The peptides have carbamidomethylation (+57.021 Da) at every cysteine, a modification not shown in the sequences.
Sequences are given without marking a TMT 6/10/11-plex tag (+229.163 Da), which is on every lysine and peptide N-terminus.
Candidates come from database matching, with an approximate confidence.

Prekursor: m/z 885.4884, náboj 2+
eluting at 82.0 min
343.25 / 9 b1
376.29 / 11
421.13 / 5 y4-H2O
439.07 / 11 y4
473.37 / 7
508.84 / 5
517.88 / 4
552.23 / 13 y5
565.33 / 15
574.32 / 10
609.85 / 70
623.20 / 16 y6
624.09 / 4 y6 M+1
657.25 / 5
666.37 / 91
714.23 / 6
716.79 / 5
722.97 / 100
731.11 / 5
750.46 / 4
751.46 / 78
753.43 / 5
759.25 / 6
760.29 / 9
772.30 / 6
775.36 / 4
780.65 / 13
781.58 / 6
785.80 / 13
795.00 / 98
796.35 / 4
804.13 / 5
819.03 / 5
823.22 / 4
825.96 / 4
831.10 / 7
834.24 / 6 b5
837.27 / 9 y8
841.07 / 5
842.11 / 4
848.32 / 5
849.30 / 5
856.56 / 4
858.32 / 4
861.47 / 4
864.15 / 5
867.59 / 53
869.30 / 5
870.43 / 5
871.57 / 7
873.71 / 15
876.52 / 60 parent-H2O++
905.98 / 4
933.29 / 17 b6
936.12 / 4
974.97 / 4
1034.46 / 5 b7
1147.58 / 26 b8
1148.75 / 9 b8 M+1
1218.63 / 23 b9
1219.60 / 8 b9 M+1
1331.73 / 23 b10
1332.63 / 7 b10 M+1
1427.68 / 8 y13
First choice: LPCSFVTLALLGSY 0.99
Modifications: only the fixed ones | Formula: C80[13C]4H133N16[15N]O22S | Mass error: -0.8 ppm | Matched intensity: 26% | Bond coverage: 7 of 13 | Protein's organism: Homo sapiens | Precursor neutral mass: 1768.962 Da | Specificity: one end was not made by the enzyme

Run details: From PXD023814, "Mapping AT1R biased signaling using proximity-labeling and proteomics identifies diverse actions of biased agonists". Taxonomy: Homo sapiens. Sample conditions: material: cells (streptavidin-enriched proximity-labeled proteins); genotype: doxycycline-inducible AT1R-APEX overexpression; extract: biotin-streptavidin enrichment; method: TMT multiplexed labeling, Orbitrap. Digestion of the proteins employed trypsin. Fragmentation method: CID. Expect fragment mass errors of up to 0.5 m/z.